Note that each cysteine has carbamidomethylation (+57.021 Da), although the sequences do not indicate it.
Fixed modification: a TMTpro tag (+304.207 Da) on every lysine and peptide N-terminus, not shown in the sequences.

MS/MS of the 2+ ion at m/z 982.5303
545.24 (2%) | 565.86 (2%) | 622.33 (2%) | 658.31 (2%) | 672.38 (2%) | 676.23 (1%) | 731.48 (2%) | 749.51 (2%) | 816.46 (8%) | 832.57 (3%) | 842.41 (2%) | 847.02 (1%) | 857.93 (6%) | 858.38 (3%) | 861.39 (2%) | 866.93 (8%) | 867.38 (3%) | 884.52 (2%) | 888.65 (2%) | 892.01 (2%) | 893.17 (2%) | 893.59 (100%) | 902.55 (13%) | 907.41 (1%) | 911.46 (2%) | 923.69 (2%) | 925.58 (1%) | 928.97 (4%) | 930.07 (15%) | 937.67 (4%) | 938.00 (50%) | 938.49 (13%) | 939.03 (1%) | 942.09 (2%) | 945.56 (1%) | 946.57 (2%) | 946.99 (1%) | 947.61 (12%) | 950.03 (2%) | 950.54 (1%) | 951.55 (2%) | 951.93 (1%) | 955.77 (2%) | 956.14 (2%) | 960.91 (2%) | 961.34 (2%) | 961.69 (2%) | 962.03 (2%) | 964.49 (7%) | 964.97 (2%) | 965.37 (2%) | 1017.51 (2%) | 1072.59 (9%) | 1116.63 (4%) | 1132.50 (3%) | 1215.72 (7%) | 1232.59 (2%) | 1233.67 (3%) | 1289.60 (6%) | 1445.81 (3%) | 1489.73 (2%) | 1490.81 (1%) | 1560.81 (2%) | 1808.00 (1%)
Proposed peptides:
1. VVDITGQVVTEDATAAA [0.90]
Chemical formula: C78[13C]7H143N19[15N]2O31 | Calculated monoisotopic mass: 1963.0434 Da | Share of listed intensity explained: 11% | Backbone bonds with an ion: 6 of 16 | Organism: Streptomyces formicae | Cleavage: one end was not made by the enzyme | Order taken from the database: V1-I4, G6-Q7, T10-E11, D12-A17
Fragment matches:
* 947.61 = y10
* 1132.50 = y12
* 1233.67 = y13
* 731.48 = b4
* 832.57 = b5
* 1017.51 = b7
* 1116.63 = b8
* 1215.72 = b9
* 1445.81 = b11

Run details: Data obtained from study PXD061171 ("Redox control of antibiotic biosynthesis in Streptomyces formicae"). Sample organism: Streptomyces formicae. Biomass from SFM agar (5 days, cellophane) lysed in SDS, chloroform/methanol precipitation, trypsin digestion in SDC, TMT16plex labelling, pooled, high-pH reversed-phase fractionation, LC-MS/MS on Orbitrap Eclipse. Digestion: trypsin. Which instrument and fragmentation? Orbitrap Eclipse and CID. Low-resolution MS/MS; allow 0.5 m/z on fragment masses.